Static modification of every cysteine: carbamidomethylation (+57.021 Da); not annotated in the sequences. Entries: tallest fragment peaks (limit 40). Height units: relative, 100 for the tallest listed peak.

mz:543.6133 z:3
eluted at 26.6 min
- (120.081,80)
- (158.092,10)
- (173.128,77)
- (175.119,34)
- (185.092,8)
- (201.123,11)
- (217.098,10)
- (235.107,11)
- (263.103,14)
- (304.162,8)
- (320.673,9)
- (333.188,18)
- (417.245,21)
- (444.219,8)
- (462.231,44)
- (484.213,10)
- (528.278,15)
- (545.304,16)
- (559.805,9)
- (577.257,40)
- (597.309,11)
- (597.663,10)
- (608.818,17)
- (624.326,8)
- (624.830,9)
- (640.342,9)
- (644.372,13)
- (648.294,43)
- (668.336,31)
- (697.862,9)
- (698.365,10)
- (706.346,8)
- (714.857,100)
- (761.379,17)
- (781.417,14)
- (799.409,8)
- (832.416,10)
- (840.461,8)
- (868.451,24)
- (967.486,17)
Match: SLPDRDLALADEASR 99%
Elemental formula: C67H113N21O26
Matched intensity: 62%
Termini: one end was not made by the enzyme
Identified fragments: y_1-NH3+ 158.092; a_2+ 173.128; y_1+ 175.119; b_2+ 201.123; y_3+ 333.188; y_4-H2O+ 444.219; y_4+ 462.231; int(PDRD) 484.213; y_5+ 577.257; y_11++ 608.818; y_6+ 648.294; int(PDRDLA) 668.336; y_13-NH3++ 706.346; y_13++ 714.857; y_7+ 761.379; y_8+ 832.416; a_8+ 840.461; b_8+ 868.451

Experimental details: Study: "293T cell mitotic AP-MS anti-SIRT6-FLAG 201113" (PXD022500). In terms of species, the sample is from Homo sapiens. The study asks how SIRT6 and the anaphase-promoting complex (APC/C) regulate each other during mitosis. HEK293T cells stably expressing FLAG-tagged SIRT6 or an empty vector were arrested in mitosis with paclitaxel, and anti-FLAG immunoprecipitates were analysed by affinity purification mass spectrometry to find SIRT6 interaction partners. Enzyme: trypsin. Data were collected with HCD fragmentation on Q Exactive HF.